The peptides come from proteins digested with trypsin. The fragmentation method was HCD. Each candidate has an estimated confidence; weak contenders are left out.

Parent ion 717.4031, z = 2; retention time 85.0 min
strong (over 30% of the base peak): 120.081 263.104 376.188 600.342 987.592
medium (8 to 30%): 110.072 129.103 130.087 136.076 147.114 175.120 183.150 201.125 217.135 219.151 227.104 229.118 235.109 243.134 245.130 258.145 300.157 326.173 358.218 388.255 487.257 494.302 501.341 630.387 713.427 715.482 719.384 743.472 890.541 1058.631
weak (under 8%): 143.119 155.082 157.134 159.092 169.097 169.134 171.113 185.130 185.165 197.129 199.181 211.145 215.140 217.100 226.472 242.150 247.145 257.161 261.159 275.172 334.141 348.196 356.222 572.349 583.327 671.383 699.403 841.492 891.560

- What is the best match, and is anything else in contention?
  FDIAPFLELIQK, 0.99

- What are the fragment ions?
  147.11: y1 +K; 275.17: y2 +Q; 388.26: y3 +I; 501.34: y4 +L; 630.39: y5 +E; 743.47: y6 +L; 890.54: y7 +F; 987.59: y8 +P; 494.30: y8^2+; 1058.63: y9 +A; 263.10: b2 +FD; 376.19: b3 +I; 129.10: y1-H2O; 130.09: y1-NH3; 257.16: y2-H2O; 258.15: y2-NH3; 235.11: a2; 348.20: a3; 157.13: internal-IA-CO; 169.10: internal-AP; 185.13: internal-IA; 201.13: internal-DI-CO; 215.14: internal-LE-CO; 217.14: internal-PF-CO; 229.12: internal-DI; 242.15: internal-IQ; 243.13: internal-LE; 245.13: internal-PF; 261.16: internal-FL; 300.16: internal-DIA; 356.22: internal-LEL; 487.26: internal-PFLE; 600.34: internal-PFLEL; 713.43: internal-PFLELI; 120.08: immonium F

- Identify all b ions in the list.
  b2 and b3.

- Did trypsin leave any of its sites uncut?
  None.

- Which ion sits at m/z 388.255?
  Identity of m/z 388.255: y3 - the last 3 residues (IQK), charge 1+.

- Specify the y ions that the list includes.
  y1, y2, y3, y4, y5, y6, y7, y8 and y9.